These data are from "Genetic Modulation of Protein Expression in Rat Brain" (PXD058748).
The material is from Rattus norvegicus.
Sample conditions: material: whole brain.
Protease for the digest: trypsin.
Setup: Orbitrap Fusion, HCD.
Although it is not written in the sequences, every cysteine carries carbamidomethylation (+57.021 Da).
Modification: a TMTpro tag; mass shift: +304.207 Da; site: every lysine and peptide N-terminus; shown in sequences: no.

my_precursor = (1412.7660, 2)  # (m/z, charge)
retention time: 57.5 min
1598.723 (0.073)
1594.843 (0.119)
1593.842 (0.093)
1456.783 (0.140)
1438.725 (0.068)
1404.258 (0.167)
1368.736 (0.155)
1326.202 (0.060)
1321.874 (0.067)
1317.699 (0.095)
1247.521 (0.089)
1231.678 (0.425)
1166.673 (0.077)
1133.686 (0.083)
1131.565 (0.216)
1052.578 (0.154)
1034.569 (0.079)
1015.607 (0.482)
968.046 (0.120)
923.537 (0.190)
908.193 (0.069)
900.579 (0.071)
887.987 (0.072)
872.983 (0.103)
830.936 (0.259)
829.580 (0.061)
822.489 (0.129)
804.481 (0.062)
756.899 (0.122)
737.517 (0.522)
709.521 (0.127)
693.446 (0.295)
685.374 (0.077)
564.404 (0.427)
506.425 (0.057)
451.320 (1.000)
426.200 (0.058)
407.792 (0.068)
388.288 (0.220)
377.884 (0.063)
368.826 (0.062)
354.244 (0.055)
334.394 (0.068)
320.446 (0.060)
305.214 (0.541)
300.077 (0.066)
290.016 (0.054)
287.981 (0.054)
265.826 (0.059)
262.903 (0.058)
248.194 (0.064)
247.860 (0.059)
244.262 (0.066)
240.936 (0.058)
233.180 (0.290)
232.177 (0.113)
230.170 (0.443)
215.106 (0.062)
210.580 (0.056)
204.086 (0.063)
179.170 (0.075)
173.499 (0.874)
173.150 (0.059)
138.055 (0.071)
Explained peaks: 451.32 = y_1 | 564.40 = y_2 | 693.45 = y_3 | 822.49 = y_4 | 923.54 = y_5 | 1052.58 = y_6 | 685.37 = y_9^2 | 1456.78 = y_10 | 1593.84 = y_11 | 737.52 = b_1 | 900.58 = b_2 | 1015.61 = b_3 | 1231.68 = b_5 | 1368.74 = b_6 | 756.90 = b_8^2 | 804.48 = y_4-H2O | 1034.57 = y_6-H2O | 709.52 = a_1 | 1404.26 = parent-NH3^2 | 305.21 = cleaved tag | 1594.84 = y_11 M+1
Putative peptide: KYDTDHSGFIETEELK (firm)
Modifications: only the fixed ones
Chemical formula: C108[13C]21H201N23[15N]6O40
Intensity explained: 52%
Backbone bonds with an ion: 13 of 15
Observed mass: 2823.517 Da
Order not fixed by the main ion series: T4-D5, F9-I10